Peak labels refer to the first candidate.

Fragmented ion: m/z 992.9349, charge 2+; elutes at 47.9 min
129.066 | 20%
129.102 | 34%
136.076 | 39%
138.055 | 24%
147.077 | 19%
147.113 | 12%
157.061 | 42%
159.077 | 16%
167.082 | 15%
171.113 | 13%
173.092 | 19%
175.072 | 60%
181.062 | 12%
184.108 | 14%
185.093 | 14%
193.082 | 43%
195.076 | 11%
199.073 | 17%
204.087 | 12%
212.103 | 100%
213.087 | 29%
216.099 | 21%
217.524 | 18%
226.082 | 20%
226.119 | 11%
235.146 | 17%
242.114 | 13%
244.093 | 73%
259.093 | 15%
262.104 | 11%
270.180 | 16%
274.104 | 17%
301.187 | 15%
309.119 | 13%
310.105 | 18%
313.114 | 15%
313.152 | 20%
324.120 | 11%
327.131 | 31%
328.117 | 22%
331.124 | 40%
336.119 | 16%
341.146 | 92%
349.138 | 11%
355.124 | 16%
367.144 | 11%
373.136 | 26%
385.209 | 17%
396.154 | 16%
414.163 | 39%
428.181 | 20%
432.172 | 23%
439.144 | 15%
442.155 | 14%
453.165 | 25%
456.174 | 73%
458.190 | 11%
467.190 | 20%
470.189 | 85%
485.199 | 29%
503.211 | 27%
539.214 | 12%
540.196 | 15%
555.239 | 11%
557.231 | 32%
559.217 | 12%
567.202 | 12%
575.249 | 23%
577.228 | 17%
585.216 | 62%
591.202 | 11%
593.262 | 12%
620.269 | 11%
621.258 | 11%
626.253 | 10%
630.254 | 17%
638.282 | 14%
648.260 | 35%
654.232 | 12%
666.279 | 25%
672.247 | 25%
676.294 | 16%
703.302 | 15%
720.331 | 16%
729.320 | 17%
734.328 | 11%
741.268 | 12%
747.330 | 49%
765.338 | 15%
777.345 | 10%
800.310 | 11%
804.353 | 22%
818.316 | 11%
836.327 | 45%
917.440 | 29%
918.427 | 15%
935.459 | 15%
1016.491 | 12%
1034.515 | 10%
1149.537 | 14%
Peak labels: 193.082 y2 +SS; 367.144 y4 +SS; 836.327 y8; 173.092 b2 +AT; 503.211 b6; 666.279 b7 +Y; 765.338 b8 +V; 935.459 b10 +GL; 1034.515 b11 +V; 1149.537 b12 +D; 175.072 y2-H2O; 262.104 y3-H2O; 349.138 y4-H2O; 818.316 y8-H2O; 212.103 b3-H2O; 313.152 b4-H2O; 485.199 b6-H2O; 648.260 b7-H2O; 747.330 b8-H2O; 804.353 b9-H2O; 917.440 b10-H2O; 1016.491 b11-H2O; 638.282 a7; 216.099 int(GTG); 270.180 int(VGL); 274.104 int(TGD); 327.131 int(DPN); 331.124 int(GTGD); 336.119 int(GDY); 341.146 int(PNE); 355.124 int(NEE-H2O); 373.136 int(NEE); 385.209 int(GLVD); 456.174 int(DPNE); 470.189 int(PNEE); 136.076 imm. Y
Putative peptide: ATGTGDYVGLVDPNEESSSS
Reliability: strong, 90%
PTMs: none | Chemical formula: C81H125N21O37 | Calculated mass: 1983.8545 Da | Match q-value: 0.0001 | Order not shown by the fragments: A1-T2, G3-D6, G9-L10, P13-E16

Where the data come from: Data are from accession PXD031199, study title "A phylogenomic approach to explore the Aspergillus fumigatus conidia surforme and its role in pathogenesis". Trypsin shaving of 1e9 conidia for 5 min at 37 C, filtered, acidified, dried; nanoLC (C18, 90 min gradient) on Q Exactive HF, Top15 DDA, positive mode. Recorded for this sample: material: conidial surface peptides (trypsin shaving); medium: potato dextrose agar. The protein sample was treated with trypsin for digestion. The experiment used Q Exactive HF as its mass spectrometer.